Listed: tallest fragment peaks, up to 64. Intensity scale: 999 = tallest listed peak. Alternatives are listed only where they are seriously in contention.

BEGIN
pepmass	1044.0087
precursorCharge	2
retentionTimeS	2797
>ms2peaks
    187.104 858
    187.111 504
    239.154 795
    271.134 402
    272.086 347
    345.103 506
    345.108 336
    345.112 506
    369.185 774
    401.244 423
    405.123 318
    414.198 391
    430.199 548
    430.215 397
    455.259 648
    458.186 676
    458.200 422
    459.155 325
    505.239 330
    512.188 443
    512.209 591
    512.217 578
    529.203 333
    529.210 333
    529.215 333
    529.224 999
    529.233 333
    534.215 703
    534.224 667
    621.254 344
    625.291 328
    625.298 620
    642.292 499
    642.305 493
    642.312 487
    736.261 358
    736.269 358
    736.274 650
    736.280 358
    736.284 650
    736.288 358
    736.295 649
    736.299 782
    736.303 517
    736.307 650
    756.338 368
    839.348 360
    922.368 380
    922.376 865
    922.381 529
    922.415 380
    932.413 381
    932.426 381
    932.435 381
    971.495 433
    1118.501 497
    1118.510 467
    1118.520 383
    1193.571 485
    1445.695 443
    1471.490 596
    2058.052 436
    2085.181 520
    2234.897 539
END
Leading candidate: DDNIAIIDVPVPSFSDSDPA 90%
Modifications: none | Elemental formula: C91H139N21O35 | Calculated monoisotopic mass: 2085.9742 Da | Intensity explained: 19% | Bonds covered: 7 of 19 | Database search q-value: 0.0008 | From protein: Integral membrane protein 2A (ITM2A, O43736) | Location: 120-139 | Organism: Homo sapiens
Identified fragments:
y2	187.111
y9	922.381
y11	1118.501
y14	1445.695
b3	345.103
b4	458.186
b5	529.224
b6	642.312
b5-NH3	512.209
b6-NH3	625.291
a4	430.199

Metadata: The sample analysed here came from Homo sapiens. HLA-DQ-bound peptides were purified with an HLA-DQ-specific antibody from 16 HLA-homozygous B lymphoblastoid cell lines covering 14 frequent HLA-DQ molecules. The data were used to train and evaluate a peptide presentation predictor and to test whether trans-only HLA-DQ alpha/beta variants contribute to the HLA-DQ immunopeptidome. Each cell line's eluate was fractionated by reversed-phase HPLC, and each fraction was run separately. The sample: run type: fraction series; strain: IHW09063; material: HLA-homozygous B lymphoblastoid cells; medium: RPMI with 15% fetal bovine serum and sodium pyruvate; extract: HLA-DQ-bound peptides (SPVL3 antibody affinity eluate); fraction: RP-HPLC fraction 25. Enzyme field: none; sample not digested. Instrument | TripleTOF 5600.